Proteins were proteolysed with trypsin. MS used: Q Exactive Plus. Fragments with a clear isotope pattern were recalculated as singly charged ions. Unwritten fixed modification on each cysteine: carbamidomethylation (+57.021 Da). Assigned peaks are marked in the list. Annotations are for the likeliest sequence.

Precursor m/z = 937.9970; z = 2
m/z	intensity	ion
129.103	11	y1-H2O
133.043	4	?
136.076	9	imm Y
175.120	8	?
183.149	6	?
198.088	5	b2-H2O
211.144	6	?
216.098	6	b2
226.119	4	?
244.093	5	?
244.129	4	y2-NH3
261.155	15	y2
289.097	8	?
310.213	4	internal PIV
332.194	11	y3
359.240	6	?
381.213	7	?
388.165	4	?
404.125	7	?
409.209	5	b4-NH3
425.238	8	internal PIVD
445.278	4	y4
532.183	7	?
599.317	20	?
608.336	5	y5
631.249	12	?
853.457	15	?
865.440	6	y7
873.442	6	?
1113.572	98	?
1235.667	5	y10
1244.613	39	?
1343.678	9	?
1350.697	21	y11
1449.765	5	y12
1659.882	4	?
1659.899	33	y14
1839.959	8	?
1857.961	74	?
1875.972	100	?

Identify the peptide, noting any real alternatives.
QSPIVDKEIQEYLANK
Est. probability: 0.99